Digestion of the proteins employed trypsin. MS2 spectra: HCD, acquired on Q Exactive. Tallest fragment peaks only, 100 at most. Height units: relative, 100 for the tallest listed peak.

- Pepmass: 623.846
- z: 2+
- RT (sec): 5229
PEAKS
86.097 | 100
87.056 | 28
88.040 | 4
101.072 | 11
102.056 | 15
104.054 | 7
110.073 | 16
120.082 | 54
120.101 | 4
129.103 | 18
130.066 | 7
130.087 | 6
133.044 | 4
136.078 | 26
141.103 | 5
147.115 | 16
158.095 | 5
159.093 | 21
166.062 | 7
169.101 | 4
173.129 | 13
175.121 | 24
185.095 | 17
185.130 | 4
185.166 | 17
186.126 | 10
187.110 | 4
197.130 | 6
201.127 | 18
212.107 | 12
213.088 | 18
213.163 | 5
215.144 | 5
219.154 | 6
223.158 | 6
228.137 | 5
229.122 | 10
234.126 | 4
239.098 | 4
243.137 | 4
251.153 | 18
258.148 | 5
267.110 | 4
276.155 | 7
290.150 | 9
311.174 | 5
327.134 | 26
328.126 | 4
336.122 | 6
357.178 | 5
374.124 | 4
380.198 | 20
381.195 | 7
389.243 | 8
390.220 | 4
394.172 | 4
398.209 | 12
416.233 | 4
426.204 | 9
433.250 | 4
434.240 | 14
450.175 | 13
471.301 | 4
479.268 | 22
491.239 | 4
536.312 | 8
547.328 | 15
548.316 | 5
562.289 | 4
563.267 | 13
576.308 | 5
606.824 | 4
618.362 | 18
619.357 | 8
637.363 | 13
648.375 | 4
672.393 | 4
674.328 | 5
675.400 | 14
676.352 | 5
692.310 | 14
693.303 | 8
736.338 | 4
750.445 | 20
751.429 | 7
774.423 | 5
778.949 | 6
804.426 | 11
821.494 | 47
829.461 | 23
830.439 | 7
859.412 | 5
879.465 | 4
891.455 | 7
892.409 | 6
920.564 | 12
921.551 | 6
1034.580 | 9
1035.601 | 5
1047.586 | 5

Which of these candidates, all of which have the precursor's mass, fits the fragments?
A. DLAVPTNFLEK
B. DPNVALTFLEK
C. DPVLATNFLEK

DPNVALTFLEK, choice B. The number of matched b and y ions is 5 for A, 10 for B and 6 for C.

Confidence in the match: very high, 99%
Assignments:
y1: 147.12
y2: 276.16
y3: 389.24
y4: 536.31
y5: 637.36
y6: 750.45
y7: 821.49
y8: 920.56
y9: 1034.58
b2: 213.09
b3: 327.13
b4: 426.20
y1-H2O: 129.10
y1-NH3: 130.09
y2-H2O: 258.15
y5-H2O: 619.36
a1: 88.04
a2: 185.10
a4: 398.21
internal PNV: 311.17
internal ALTF: 433.25
Imm-L/I: 86.10
Imm-N: 87.06
Imm-E: 102.06
Imm-F: 120.08